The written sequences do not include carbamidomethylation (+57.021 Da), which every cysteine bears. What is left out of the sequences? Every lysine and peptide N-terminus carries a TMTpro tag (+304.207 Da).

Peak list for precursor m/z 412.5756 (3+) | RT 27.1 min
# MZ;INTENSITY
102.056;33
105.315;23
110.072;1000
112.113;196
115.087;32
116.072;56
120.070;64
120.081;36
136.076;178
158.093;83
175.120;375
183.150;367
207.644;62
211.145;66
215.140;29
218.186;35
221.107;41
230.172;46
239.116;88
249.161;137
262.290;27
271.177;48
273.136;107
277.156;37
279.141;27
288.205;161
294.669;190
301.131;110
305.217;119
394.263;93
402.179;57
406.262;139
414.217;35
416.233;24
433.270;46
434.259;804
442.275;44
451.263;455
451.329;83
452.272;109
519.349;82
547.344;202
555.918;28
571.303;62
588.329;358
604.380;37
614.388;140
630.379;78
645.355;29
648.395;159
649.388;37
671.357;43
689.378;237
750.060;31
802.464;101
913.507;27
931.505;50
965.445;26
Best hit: EITHYIR, very high
Chemical formula: C50[13C]7H91N13[15N]2O15
Explained intensity: 68%
Bond coverage: 5 of 6
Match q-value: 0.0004
Observed mass: 1234.705 Da
Interpreted peaks: y1 175.120 | y2 288.205 | y4 588.329 | y4^2 294.669 | y5 689.378 | y6 802.464 | b1 434.259 | b2 547.344 | b3 648.395 | y1-NH3 158.093 | y2-NH3 271.177 | y4-NH3 571.303 | b3-H2O 630.379 | a1 406.262 | a2 519.349 | int IT 215.140 | int TH-H2O 221.107 | int TH 239.116 | int YI-CO 249.161 | int HY-CO 273.136 | int YI 277.156 | int HY 301.131 | int THY 402.179 | int HYI 414.217 | imm E 102.056 | imm H 110.072 | imm Y 136.076 | cleaved tag 305.217

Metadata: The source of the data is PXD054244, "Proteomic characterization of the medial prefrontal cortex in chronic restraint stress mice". Derived from Mus musculus. Conditions of this sample: material: medial prefrontal cortex. Enzymatic digestion was performed using trypsin. Tandem mass spectra were obtained on Orbitrap Fusion Lumos.